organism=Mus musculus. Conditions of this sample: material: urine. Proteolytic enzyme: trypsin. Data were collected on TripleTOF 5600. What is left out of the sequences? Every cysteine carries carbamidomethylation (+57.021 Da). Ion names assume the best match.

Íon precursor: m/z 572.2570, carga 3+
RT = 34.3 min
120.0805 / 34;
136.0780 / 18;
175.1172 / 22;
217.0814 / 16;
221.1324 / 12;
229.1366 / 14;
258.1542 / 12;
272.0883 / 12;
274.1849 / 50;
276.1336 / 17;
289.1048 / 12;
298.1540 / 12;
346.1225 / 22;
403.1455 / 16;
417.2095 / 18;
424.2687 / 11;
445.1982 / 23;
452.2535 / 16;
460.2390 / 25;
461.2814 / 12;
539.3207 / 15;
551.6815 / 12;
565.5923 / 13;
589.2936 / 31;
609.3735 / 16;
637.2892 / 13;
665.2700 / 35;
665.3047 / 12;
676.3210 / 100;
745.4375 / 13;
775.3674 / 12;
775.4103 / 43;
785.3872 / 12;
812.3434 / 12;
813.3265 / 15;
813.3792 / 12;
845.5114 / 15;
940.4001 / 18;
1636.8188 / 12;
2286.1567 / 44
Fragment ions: imm F 120.0805, imm Y 136.0780, y1+ 175.1172, int. SE 217.0814, y2+ 274.1849, int. FQ 276.1336, b3+ 346.1225, int. SEAD 403.1455, y5+ 589.2936, b6+ 665.2700, y6+ 676.3210, b7+ 812.3434, b8+ 940.4001
Top candidate: CQGVYGFQVSEADVR
Confidence in the match: 0.90
PTMs: only the fixed ones | Chemical formula: C73H111N21O25S | Monoisotopic mass: 1713.7781 Da | Precursor error: -16.8 ppm | Matched intensity: 47% | Backbone bonds with an ion: 8 of 14 | Source protein: Mesothelin (Msln, Q61468) | Protein positions: 171-185 | Precursor neutral mass: 1713.749 Da | Residues the ladder does not order: C1-G3, V4-G6, E11-D13